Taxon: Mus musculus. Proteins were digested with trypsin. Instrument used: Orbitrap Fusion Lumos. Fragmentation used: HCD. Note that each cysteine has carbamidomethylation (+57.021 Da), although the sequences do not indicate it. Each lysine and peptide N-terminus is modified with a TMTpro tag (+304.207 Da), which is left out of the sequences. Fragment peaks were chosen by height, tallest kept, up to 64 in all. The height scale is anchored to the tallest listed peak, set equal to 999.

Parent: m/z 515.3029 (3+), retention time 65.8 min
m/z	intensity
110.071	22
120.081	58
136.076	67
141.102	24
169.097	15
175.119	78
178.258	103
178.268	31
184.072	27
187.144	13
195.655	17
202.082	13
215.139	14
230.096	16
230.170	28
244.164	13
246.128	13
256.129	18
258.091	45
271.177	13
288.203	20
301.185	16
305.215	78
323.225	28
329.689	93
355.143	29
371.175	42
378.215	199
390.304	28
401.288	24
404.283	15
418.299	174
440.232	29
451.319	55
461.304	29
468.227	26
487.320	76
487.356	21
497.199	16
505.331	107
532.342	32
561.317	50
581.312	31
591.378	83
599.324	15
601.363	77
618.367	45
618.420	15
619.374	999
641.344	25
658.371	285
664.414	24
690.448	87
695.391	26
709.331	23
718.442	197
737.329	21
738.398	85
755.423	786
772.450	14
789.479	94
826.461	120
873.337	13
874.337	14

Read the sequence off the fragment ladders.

The precursor ion (m/z 515.3029, charge 3+) has a neutral mass of 1542.887 Da.

y-ion series, C-terminus onward, starting at 19.018 (water plus a proton):
y1 175.119: +156.101 = R
y2 288.203: +113.084 = L/I
y3 401.288: +113.085 = L/I
y4 561.317: +160.029 = C(+57.02)
y5 658.371: +97.054 = P
y6 755.423: +97.052 = P
y7 826.461: +71.038 = A
From the final y ion to the whole peptide (MH+): 717.43 = residues not identified by this step

The b series goes from the N-terminus, and its starting value is a proton (1.007):
b1 418.299: +417.292 = L/I with the terminal +304.21
b2 505.331: +87.032 = S
b3 619.374: +114.043 = N
b4 718.442: +99.068 = V
b5 789.479: +71.037 = A

Peptide matched to the spectrum: LSNVAPPCILR, computed mass 1542.888 Da. Note that the steps do not separate L from I.

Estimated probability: 0.99
Fragment assignments:
  141.102 int(AP-CO)
  169.097 int(AP)
  175.119 y1
  184.072 int(SN-H2O)
  202.082 int(SN)
  230.096 int(PC-CO)
  258.091 int(PC)
  271.177 y2-NH3
  288.203 y2
  305.215 whole tag
  329.689 y5(2+)
  355.143 int(PPC)
  371.175 int(PCI)
  378.215 y6(2+)
  390.304 a1
  401.288 y3
  418.299 b1
  468.227 int(PPCI)
  487.320 b2-H2O
  505.331 b2
  561.317 y4
  581.312 int(PPCIL)
  591.378 a3
  601.363 b3-H2O
  619.374 b3
  641.344 y5-NH3
  658.371 y5
  690.448 a4
  718.442 b4
  738.398 y6-NH3
  755.423 y6
  772.450 b5-NH3
  789.479 b5
  826.461 y7